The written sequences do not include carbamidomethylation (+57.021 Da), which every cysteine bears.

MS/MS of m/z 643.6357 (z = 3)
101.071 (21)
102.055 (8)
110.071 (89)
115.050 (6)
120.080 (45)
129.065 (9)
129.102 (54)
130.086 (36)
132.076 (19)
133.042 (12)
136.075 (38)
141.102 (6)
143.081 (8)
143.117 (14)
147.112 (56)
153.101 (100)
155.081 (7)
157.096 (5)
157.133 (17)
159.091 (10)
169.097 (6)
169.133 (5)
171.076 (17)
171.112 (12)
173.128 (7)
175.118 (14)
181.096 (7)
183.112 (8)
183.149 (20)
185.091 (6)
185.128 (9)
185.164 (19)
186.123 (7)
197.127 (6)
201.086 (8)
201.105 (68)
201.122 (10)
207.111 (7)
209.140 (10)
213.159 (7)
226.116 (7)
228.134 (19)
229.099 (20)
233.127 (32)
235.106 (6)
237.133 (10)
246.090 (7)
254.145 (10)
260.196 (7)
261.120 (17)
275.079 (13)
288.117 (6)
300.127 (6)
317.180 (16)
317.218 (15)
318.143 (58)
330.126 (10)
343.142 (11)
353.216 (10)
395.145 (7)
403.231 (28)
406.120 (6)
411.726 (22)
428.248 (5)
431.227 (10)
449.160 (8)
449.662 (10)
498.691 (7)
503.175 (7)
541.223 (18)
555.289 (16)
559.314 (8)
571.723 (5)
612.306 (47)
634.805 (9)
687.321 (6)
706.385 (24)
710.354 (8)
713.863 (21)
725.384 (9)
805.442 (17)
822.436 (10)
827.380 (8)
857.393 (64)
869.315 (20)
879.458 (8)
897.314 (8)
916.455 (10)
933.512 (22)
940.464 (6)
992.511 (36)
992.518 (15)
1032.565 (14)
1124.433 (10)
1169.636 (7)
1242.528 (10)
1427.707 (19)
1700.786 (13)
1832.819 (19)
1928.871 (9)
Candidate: PMNCPCHVQVFNQGLK
Estimated confidence: secure
Other possibilities: none found
Theoretical neutral mass: 1927.8855 Da
Cleavages seen: 12 of 15
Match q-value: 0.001
Precursor neutral mass: 1927.885 Da
Identified fragments: 101.07 [Q immonium], 110.07 [H immonium], 120.08 [F immonium], 129.10 [y(1)-18], 130.09 [y(1)-17], 133.04 [C(cam) immonium], 147.11 [y(1)], 201.11 [a(2)], 229.10 [b(2)], 260.20 [y(2)], 300.13 [int NQG], 317.22 [y(3)], 343.14 [b(3)], 395.15 [int PCH], 403.23 [y(7)^2], 406.12 [int MNC], 428.25 [y(4)-17], 449.16 [b(7)^2], 498.69 [b(8)^2], 503.18 [b(4)], 559.31 [y(5)], 706.39 [y(6)], 713.86 [y(12)^2], 805.44 [y(7)], 869.32 [a(7)], 897.31 [b(7)], 933.51 [y(8)], 1032.57 [y(9)], 1124.43 [b(9)], 1169.64 [y(10)], 1700.79 [y(14)], 1928.87 [parent]

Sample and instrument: The protease here was trypsin. Measured on Q Exactive. These are deconvoluted peaks, so an ion of higher charge, the precursor included, can appear at its 1+ m/z.